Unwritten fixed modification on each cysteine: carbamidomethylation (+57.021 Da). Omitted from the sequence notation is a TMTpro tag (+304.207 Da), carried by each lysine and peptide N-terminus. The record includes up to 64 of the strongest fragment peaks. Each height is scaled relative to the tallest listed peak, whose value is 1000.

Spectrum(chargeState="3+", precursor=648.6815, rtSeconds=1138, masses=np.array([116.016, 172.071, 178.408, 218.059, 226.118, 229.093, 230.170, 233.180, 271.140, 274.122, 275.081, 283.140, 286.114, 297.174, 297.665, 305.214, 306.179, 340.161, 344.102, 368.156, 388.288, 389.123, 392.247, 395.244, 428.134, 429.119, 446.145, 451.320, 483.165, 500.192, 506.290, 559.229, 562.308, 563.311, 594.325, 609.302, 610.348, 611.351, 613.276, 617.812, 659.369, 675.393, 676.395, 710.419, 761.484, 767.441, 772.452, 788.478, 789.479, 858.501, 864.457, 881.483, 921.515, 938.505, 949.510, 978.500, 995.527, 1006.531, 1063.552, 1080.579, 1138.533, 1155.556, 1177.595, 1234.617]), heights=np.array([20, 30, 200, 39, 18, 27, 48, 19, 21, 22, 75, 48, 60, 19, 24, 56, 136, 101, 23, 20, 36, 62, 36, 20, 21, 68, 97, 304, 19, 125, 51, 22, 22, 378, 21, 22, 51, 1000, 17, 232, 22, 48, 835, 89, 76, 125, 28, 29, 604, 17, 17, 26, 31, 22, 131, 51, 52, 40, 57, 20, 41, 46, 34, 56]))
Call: SNGLICGGNGVCK
Chance of being right: 99%
Modifications: only the fixed ones
Theoretical neutral mass: 1943.0214 Da
Mass error: +0.7 ppm
Intensity explained: 77%
Cleavages seen: 12 of 12
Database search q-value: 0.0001
Protein's organism: Homo sapiens
Order taken from the database: none
Interpreted peaks: 172.071 = NG internal; 218.059 = CG internal; 229.093 = GGN internal; 271.140 = NGV internal; 274.122 = IC internal; 275.081 = CGG internal; 286.114 = GGNG internal; 297.665 = y2-NH3++; 305.214 = whole tag; 306.179 = y2++; 389.123 = CGGN internal; 392.247 = b1+; 451.320 = y1+; 506.290 = b2+; 563.311 = b3+; 594.325 = y2-NH3+; 611.351 = y2+; 659.369 = b4-NH3+; 676.395 = b4+; 710.419 = y3+; 761.484 = a5+; 767.441 = y4+; 772.452 = b5-NH3+; 789.479 = b5+; 864.457 = y5-NH3+; 881.483 = y5+; 921.515 = a6+; 938.505 = y6+; 949.510 = b6+; 978.500 = y7-NH3+; 995.527 = y7+; 1006.531 = b7+; 1063.552 = b8+; 1138.533 = y8-NH3+; 1155.556 = y8+; 1177.595 = b9+; 1234.617 = b10+

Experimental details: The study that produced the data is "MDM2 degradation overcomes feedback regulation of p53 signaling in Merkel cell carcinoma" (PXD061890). Sample origin: Homo sapiens. The protein sample was treated with trypsin for digestion. These are HCD spectra acquired on Orbitrap Fusion Lumos.